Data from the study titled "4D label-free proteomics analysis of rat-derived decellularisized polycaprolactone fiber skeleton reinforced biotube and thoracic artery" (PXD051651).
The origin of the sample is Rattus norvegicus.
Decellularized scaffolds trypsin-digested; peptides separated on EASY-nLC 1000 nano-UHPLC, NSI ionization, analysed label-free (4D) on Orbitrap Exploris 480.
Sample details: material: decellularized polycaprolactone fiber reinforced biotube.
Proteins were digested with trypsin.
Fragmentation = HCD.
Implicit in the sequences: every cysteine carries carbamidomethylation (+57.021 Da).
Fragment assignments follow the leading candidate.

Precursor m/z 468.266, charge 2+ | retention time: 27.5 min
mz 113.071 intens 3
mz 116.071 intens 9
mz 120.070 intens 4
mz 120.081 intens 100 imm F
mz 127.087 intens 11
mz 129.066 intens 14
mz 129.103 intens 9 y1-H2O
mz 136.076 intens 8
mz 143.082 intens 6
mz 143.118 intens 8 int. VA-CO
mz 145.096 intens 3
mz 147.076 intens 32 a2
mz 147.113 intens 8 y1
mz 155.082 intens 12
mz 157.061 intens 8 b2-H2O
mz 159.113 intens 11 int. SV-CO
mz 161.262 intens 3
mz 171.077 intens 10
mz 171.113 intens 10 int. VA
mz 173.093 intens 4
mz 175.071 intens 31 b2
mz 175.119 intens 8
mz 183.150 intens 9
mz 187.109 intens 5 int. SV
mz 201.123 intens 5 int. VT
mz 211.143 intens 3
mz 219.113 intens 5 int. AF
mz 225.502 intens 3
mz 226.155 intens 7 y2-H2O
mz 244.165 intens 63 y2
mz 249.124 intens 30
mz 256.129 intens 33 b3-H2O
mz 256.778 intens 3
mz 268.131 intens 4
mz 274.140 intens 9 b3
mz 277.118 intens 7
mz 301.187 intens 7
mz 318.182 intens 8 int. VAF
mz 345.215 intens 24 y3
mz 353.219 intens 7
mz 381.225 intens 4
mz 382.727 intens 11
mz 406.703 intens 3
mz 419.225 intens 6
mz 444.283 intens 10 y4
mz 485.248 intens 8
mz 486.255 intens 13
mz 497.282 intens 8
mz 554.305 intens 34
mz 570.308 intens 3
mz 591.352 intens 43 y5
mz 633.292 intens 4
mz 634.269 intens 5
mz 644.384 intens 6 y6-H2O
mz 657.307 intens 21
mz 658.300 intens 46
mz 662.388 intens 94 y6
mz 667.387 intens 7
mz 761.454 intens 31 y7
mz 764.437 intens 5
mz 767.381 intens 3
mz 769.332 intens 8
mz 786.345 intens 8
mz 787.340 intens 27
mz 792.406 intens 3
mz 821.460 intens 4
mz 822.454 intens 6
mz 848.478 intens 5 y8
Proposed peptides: {"SSVAFVTPK": "probable, 90%"}
Modified residues: none
Elemental formula: C43H70N10O13
Theoretical neutral mass: 934.5124 Da
Cleavages seen: 8 of 8
From protein: CD84 molecule (Cd84, A0A0G2K3N2)
Protein positions: 59-67
Observed mass: 934.517 Da